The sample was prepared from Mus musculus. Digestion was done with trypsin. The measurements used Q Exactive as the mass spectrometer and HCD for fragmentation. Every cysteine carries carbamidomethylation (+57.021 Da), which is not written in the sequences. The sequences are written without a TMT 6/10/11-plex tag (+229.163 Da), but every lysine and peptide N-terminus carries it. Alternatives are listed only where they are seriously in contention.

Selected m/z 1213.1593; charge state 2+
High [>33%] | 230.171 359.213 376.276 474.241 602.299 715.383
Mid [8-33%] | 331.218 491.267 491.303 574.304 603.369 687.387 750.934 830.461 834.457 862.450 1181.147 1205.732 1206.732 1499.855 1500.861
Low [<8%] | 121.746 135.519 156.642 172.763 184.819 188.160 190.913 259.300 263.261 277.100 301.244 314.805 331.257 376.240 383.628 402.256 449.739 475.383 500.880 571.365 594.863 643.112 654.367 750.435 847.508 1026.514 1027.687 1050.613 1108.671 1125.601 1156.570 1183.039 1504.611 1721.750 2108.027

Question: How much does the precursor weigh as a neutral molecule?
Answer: (m/z − 1.00728) × 2 = 2424.304 Da.

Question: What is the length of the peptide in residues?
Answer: Its length is 14 residues.

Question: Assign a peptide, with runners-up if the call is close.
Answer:
#1 EDQIFPM[Oxidation]NPPKYDK (0.99)

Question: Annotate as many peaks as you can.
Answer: b(2) at 474.24 | b(3) at 602.30 | whole tag at 230.17 | b(4) at 715.38 | y(1) at 376.28 | b(1) at 359.21 | b(5) at 862.45 | a(4) at 687.39 | a(5) at 834.46 | y(6) 13C at 1206.73 | a(3) at 574.30 | y(6) at 1205.73 | internal-PPKYD at 830.46 | a(1) at 331.22 | y(9)-CH4SO 13C at 1500.86 | y(9)-CH4SO at 1499.86 | y(2) at 491.30 | y(3) at 654.37 | y(5) at 1108.67

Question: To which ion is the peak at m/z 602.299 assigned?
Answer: You are looking at b(3) at m/z 602.299, which corresponds to the first 3 residues (EDQ), charge 1+.

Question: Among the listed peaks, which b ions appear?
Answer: b1, b2, b3, b4 and b5.